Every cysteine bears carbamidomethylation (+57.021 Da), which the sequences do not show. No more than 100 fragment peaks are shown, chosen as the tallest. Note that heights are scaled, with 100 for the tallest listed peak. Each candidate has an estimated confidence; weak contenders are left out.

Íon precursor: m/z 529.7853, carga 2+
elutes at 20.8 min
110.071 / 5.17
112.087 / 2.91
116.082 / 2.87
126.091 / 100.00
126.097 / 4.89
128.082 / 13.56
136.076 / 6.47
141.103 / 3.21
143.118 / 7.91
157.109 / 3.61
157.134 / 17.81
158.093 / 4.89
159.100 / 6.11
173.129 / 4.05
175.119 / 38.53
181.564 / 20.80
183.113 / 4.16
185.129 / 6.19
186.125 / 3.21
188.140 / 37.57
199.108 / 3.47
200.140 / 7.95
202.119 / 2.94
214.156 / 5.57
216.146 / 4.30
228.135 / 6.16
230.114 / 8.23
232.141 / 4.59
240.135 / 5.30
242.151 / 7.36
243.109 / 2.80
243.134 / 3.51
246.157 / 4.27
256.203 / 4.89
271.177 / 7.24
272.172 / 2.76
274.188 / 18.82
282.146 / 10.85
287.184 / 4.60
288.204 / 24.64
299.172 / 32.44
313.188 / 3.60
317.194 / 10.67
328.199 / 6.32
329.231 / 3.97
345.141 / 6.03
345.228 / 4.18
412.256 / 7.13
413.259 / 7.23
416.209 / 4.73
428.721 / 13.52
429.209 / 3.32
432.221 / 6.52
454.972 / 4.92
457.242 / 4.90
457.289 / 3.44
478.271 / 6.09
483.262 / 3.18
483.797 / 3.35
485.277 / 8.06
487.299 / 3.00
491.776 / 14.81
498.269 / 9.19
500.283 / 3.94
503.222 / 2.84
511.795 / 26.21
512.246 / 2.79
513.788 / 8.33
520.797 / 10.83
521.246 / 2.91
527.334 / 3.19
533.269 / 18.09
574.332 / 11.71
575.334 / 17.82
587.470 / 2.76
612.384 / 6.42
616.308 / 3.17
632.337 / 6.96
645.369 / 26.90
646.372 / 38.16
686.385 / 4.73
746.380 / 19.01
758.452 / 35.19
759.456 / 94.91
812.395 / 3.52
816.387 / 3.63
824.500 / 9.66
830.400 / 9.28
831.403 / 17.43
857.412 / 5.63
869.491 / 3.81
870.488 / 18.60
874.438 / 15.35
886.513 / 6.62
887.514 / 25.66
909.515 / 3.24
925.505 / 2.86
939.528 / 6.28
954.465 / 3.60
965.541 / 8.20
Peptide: AIQNVTDAAR (prob. 0.99)
Mods: none
Calculated mass: 1057.5516 Da
Error: +4.2 ppm
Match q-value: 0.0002
Protein match: Transcription factor-like protein EUC1 (EUC1, Q04461)
Location: 301-310
Protein's organism: Saccharomyces cerevisiae
Neutral mass: 1057.556 Da
Residues the ladder does not order: A1-I2
Peak annotations: {"112.087": "imm(R-NH3)", "157.109": "y1-H2O", "157.134": "a2", "158.093": "y1-NH3", "175.119": "y1", "185.129": "b2", "246.157": "y2", "313.188": "b3", "317.194": "y3", "428.721": "y8-H2O++", "429.209": "y8-NH3++", "432.221": "y4", "533.269": "y5", "632.337": "y6", "746.380": "y7", "857.412": "y8-NH3", "874.438": "y8"}

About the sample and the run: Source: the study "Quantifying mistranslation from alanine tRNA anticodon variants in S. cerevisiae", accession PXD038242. The sample is from Saccharomyces cerevisiae. Sample details: material: cells; medium: medium lacking leucine and uracil. Proteolysis: trypsin. Instrument = Orbitrap Eclipse; fragmentation = HCD.